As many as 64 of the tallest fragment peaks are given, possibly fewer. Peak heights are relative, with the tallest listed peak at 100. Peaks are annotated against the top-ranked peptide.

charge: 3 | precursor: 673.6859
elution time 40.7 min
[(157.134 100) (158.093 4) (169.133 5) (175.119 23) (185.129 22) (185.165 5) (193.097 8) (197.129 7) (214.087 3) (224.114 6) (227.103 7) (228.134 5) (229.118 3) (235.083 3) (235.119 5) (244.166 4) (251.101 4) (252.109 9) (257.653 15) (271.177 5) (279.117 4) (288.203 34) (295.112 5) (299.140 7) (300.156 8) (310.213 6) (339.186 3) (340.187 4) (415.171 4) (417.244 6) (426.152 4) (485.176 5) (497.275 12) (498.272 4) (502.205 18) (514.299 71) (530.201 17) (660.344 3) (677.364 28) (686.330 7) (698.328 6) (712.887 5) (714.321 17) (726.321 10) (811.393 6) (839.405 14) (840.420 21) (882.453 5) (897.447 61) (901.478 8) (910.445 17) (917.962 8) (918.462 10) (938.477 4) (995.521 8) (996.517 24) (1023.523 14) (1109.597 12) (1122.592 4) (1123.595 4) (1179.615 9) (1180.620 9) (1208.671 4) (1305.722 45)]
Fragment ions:
y1 +R	175.119
y2 +L	288.203
y3 +E	417.244
y4 +P	514.299
y4^2+	257.653
y5 +Y	677.364
y5^2+	339.186
y6 +Y	840.420
y7 +G	897.447
y8 +V	996.517
y9 +L	1109.597
y10 +V	1208.671
y11 +P	1305.722
y15^2+	917.962
b2 +AI	185.129
b3 +D	300.156
b6 +YNH	714.321
b8 +PV	910.445
b9 +L	1023.523
b10 +V	1122.592
b11 +G	1179.615
y1-NH3	158.093
y2-NH3	271.177
y4-NH3	497.275
y12-H2O^2+	712.887
a2	157.134
a6	686.330
a8	882.453
internal PV-CO	169.133
internal PV	197.129
internal NH-CO	224.114
internal PE	227.103
internal ID	229.118
internal HP	235.119
internal NH	252.109
internal PVL	310.213
internal PEL	340.187
internal YNH	415.171
internal DYNH	530.201
y15^2+ isotope	918.462
b10 isotope	1123.595
b11 isotope	1180.620
Best match: AIDYNHPVLVGYYPELR - high
Error: +4.8 ppm

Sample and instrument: Digested with trypsin. Recorded on Q Exactive HF.